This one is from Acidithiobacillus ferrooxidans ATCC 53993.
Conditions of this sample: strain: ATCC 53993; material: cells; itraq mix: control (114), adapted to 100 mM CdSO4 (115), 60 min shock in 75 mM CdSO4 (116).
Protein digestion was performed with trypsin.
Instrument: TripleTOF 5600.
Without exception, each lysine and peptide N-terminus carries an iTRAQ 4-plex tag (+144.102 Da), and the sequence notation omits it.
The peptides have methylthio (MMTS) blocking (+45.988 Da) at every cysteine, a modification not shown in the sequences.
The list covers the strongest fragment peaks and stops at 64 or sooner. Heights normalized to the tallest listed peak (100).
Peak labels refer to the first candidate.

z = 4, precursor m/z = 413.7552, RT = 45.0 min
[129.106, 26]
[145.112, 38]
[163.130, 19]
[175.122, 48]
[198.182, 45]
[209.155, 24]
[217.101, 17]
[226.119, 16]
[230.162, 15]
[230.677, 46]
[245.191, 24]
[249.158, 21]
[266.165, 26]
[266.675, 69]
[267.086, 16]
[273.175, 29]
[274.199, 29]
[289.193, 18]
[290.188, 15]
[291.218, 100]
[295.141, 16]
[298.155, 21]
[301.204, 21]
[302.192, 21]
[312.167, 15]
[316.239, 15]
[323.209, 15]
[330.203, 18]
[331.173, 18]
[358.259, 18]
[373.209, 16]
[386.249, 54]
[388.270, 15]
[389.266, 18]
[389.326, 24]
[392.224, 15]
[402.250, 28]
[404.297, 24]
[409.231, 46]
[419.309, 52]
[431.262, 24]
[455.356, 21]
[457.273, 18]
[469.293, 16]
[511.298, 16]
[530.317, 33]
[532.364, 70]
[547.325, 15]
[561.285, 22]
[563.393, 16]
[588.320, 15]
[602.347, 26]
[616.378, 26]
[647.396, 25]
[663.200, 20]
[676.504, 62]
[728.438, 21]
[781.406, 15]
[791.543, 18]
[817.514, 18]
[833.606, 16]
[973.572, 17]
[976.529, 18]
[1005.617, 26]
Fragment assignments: 145.112: cleaved tag, 209.155: b1++, 266.675: b2++, 291.218: y1, 323.209: b3++, 431.262: b5++, 676.504: y3, 791.543: y4, 976.529: b6
Assignment: KDLTDDLKK (98%)
Modifications: only the fixed ones; Chemical formula: C62[13C]12H130N16[15N]4O21; Calculated monoisotopic mass: 1651.0003 Da; Explained intensity: 22%; Bonds covered: 6 of 8; From protein: ATP synthase subunit alpha (atpA, B5ER44); Protein positions: 491-499; Observed mass: 1650.992 Da; Residues whose order the peaks leave open: T4-D5, L7-K8